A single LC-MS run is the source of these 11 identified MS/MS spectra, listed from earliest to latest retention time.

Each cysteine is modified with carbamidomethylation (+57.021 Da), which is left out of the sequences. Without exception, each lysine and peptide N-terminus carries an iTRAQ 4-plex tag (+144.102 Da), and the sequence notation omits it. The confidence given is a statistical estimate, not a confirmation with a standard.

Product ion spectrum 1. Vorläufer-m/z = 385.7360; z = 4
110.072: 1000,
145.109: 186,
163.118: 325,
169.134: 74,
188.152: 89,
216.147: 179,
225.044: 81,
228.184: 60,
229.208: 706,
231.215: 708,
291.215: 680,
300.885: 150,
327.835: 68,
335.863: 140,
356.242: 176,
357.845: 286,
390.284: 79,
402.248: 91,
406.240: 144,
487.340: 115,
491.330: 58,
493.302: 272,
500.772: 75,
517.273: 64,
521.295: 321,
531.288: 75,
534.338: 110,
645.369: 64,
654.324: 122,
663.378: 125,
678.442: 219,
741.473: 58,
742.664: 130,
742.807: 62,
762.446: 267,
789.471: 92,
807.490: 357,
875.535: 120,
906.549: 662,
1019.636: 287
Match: APAHLVEKDK 0.99
Cleavages seen: 7 of 9 | From protein: Valine--tRNA ligase (valS, Q5F5W0) | Position in protein: 914-923
Assigned peaks: 110.072 (immonium H), 145.109 (intact tag), 188.152 (a1), 216.147 (b1), 291.215 (y1), 356.242 (a3), 402.248 (int EK), 406.240 (y2), 493.302 (a4), 517.273 (int EKD), 521.295 (b4), 678.442 (y3), 789.471 (y4-H2O), 807.490 (y4), 906.549 (y5), 1019.636 (y6)

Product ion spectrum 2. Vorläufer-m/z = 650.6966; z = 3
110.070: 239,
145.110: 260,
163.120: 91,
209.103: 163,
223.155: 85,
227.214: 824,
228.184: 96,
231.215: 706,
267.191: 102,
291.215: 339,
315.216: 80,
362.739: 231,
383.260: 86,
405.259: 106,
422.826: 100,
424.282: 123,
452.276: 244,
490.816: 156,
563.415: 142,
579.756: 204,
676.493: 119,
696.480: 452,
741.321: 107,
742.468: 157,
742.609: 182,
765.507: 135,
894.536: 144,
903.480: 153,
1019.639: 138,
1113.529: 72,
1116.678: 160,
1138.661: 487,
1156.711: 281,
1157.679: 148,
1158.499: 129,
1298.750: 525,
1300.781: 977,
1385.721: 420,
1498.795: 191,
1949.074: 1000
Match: KVAHICTTEETTK 0.90
Cleavages seen: 3 of 12
Assigned peaks: 110.070 (immonium H), 145.110 (intact tag), 291.215 (y1), 362.739 (b4 2+), 1113.529 (y8)

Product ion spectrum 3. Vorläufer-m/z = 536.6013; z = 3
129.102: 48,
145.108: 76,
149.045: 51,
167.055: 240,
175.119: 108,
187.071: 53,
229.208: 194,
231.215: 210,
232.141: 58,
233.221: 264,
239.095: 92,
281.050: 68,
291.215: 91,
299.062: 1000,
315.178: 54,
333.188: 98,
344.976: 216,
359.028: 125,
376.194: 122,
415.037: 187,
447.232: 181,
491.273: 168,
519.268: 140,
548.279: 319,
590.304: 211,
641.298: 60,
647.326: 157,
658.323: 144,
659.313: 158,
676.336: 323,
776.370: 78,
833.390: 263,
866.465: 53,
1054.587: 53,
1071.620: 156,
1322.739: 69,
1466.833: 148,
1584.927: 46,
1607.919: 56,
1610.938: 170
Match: STWAGEGVQTASNR 0.99
Cleavages seen: 12 of 13 | From protein: NADH-quinone oxidoreductase (nqo3, A0AB74EAW9) | Position in protein: 642-655
Assigned peaks: 145.108 (intact tag), 175.119 (y1), 187.071 (int GE), 232.141 (b1), 315.178 (b2-H2O), 333.188 (b2), 376.194 (y3), 447.232 (y4), 491.273 (a3), 519.268 (b3), 548.279 (y5), 590.304 (b4), 647.326 (b5), 658.323 (y6-H2O), 659.313 (y6-NH3), 676.336 (y6), 776.370 (b6), 833.390 (b7)

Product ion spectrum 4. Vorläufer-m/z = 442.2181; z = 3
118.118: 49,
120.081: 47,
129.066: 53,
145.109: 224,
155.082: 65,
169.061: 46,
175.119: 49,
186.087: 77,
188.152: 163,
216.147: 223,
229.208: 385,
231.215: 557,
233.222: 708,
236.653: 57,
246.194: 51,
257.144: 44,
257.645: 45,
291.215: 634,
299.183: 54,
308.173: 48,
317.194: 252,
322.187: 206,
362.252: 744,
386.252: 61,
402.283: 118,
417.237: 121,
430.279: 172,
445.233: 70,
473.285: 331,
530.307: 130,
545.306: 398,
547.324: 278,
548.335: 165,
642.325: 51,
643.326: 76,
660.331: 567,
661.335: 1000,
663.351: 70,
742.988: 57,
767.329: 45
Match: YHISQDDFR 0.90
Cleavages seen: 5 of 8
Assigned peaks: 120.081 (immonium F), 145.109 (intact tag), 175.119 (y1), 308.173 (b1), 322.187 (y2), 417.237 (a2), 445.233 (b2), 767.329 (y6)

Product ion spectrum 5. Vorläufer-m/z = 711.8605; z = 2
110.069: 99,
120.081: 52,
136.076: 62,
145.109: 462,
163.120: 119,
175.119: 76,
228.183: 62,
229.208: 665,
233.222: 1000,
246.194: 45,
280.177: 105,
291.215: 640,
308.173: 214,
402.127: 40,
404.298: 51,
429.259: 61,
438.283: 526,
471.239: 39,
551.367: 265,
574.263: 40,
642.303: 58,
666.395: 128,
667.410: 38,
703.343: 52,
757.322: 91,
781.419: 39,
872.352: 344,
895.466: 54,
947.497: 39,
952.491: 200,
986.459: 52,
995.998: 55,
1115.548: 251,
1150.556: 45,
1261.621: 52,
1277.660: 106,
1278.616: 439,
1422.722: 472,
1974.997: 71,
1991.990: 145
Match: YYGNDDIFK 0.99
Cleavages seen: 8 of 8
Assigned peaks: 120.081 (immonium F), 136.076 (immonium Y), 145.109 (intact tag), 280.177 (a1), 291.215 (y1), 308.173 (b1), 402.127 (int GNDD), 438.283 (y2), 471.239 (b2), 551.367 (y3), 642.303 (b4), 666.395 (y4), 703.343 (precursor-NH3 2+), 757.322 (b5), 781.419 (y5), 872.352 (b6), 895.466 (y6), 952.491 (y7), 1115.548 (y8), 1422.722 (precursor)

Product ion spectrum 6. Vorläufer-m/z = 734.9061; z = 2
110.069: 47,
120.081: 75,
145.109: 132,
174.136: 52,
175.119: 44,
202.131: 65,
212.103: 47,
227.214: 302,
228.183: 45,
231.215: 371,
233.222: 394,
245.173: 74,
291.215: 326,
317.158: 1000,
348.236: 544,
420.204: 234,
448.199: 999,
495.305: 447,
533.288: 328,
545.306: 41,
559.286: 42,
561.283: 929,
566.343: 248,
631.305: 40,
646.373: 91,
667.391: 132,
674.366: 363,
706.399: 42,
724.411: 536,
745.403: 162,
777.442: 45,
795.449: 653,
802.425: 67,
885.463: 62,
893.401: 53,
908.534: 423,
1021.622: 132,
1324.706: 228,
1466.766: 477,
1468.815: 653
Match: GDMLLAGTAFGK 0.99
Cleavages seen: 11 of 11 | From protein: Translation initiation factor IF-2 (infB, Q5F797) | Position in protein: 648-659
Assigned peaks: 120.081 (immonium F), 145.109 (intact tag), 174.136 (a1), 202.131 (b1), 291.215 (y1), 317.158 (b2), 348.236 (y2), 420.204 (a3), 448.199 (b3), 495.305 (y3), 533.288 (a4), 561.283 (b4), 566.343 (y4), 646.373 (a5), 667.391 (y5), 674.366 (b5), 706.399 (y6-H2O), 724.411 (y6), 745.403 (b6), 777.442 (y7-H2O), 795.449 (y7), 802.425 (b7), 885.463 (b8-H2O), 908.534 (y8), 1021.622 (y9), 1468.815 (precursor)

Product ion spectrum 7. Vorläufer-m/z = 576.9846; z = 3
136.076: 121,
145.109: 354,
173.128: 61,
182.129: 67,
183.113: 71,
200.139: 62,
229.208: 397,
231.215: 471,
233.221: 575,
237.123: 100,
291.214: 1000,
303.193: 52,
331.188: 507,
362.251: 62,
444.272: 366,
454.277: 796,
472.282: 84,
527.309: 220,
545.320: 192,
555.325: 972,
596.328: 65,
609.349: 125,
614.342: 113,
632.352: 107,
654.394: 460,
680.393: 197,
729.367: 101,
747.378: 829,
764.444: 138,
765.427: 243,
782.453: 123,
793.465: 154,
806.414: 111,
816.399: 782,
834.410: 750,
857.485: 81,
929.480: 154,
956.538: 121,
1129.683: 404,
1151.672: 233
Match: WITSDSIQVTYK 0.99
Cleavages seen: 11 of 11
Assigned peaks: 136.076 (immonium Y), 145.109 (intact tag), 291.214 (y1), 303.193 (a1), 331.188 (b1), 444.272 (b2), 454.277 (y2), 527.309 (b3-H2O), 545.320 (b3), 555.325 (y3), 614.342 (b4-H2O), 632.352 (b4), 654.394 (y4), 729.367 (b5-H2O), 747.378 (b5), 764.444 (y5-H2O), 765.427 (y5-NH3), 782.453 (y5), 806.414 (a6), 816.399 (b6-H2O), 834.410 (b6), 929.480 (b7-H2O)

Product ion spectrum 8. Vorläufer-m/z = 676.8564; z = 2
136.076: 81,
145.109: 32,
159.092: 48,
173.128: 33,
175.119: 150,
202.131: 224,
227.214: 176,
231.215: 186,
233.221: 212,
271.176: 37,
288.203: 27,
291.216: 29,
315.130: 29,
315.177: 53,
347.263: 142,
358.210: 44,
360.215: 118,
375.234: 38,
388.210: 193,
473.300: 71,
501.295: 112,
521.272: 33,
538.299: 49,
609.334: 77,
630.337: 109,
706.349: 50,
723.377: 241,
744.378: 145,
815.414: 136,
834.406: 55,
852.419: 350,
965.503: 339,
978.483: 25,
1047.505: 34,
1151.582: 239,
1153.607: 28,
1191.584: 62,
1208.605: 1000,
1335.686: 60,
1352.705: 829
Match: GWLENAYSLR 0.99
Cleavages seen: 9 of 9
Assigned peaks: 136.076 (immonium Y), 145.109 (intact tag), 159.092 (immonium W), 175.119 (y1), 202.131 (b1), 271.176 (y2-NH3), 288.203 (y2), 315.130 (int ENA), 358.210 (y3-NH3), 360.215 (a2), 375.234 (y3), 388.210 (b2), 473.300 (a3), 501.295 (b3), 521.272 (y4-NH3), 538.299 (y4), 609.334 (y5), 630.337 (b4), 706.349 (y6-NH3), 723.377 (y6), 744.378 (b5), 815.414 (b6), 834.406 (y7-H2O), 852.419 (y7), 965.503 (y8), 978.483 (b7), 1047.505 (b8-H2O), 1151.582 (y9), 1352.705 (precursor)

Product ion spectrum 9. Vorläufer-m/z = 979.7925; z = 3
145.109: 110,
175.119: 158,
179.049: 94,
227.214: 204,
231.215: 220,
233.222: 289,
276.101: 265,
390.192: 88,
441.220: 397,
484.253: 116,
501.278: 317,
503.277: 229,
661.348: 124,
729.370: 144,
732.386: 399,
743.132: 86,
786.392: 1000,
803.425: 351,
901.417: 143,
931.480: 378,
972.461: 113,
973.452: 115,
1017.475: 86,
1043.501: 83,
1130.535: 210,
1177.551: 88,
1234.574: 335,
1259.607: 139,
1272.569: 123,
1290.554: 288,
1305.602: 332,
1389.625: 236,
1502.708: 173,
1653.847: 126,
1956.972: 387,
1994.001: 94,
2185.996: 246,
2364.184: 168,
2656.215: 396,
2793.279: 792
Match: HILEDYSREEFDELNAYIDHER 0.90
Cleavages seen: 6 of 21
Assigned peaks: 145.109 (intact tag), 175.119 (y1), 441.220 (y3), 1017.475 (y8), 1259.607 (y10), 2185.996 (y17), 2656.215 (y21)
Another precursor seems to contribute: NMITGAAQM[Oxidation]DGAILVCSAADGPMPQTR (3+), giving 390.192 (b2), 501.278 (y4), 503.277 (b3), 661.348 (b5), 729.370 (y6), 732.386 (b6), 786.392 (y7), 803.425 (b7), 901.417 (y8), 931.480 (b8), 972.461 (y9), 1043.501 (y10), 1290.554 (y12), 1389.625 (y13), 1502.708 (y14)

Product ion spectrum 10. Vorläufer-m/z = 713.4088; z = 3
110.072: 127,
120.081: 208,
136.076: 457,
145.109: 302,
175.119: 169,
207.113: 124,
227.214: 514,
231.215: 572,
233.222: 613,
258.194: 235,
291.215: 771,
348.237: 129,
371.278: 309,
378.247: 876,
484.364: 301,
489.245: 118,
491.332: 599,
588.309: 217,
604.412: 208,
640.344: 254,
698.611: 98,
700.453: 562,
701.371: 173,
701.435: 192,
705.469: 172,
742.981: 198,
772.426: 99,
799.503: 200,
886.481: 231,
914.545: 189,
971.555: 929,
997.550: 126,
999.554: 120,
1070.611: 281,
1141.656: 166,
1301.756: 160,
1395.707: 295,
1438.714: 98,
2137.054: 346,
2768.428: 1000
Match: LIITDVDGVAYETLISK 0.99
Cleavages seen: 13 of 16 | From protein: DNA-directed RNA polymerase subunit beta' (rpoC, Q5F5R6) | Position in protein: 1179-1195
Assigned peaks: 136.076 (immonium Y), 145.109 (intact tag), 258.194 (b1), 291.215 (y1), 371.278 (b2), 378.247 (y2), 484.364 (b3), 491.332 (y3), 604.412 (y4), 705.469 (y5), 799.503 (b6), 914.545 (b7), 971.555 (b8), 1070.611 (b9), 1141.656 (b10)

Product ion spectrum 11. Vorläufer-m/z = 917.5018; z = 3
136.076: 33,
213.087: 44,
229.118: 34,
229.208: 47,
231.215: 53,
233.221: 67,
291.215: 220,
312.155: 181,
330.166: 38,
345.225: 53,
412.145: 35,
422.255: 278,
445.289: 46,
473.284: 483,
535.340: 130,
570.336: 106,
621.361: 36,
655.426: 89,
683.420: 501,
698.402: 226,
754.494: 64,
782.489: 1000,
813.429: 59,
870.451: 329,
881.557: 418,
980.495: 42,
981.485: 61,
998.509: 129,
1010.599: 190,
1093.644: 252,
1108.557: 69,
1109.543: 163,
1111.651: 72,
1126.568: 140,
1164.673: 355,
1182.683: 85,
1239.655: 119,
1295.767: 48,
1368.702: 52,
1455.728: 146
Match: SIQPLVVETAISEIQQGDYLMK 0.99
Cleavages seen: 20 of 21
Assigned peaks: 136.076 (immonium Y), 229.118 (int VE), 291.215 (y1), 312.155 (int VET-H2O), 330.166 (int VET), 345.225 (b2), 422.255 (y2), 445.289 (a3), 473.284 (b3), 535.340 (y3), 570.336 (b4), 655.426 (a5), 683.420 (b5), 698.402 (y4), 754.494 (a6), 782.489 (b6), 813.429 (y5), 870.451 (y6), 881.557 (b7), 980.495 (y7-H2O), 981.485 (y7-NH3), 998.509 (y7), 1010.599 (b8), 1093.644 (b9-H2O), 1108.557 (y8-H2O), 1109.543 (y8-NH3), 1111.651 (b9), 1126.568 (y8), 1164.673 (b10-H2O), 1182.683 (b10), 1239.655 (y9), 1295.767 (b11), 1368.702 (y10), 1455.728 (y11)

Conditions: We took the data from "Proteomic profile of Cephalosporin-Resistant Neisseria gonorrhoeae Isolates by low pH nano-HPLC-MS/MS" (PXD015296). Sample from Neisseria gonorrhoeae. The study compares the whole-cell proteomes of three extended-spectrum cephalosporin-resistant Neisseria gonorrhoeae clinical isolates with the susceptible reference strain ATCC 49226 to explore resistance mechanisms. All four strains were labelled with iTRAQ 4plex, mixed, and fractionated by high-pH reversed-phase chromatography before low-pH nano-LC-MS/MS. Digestion was done with trypsin. MS used: Q Exactive.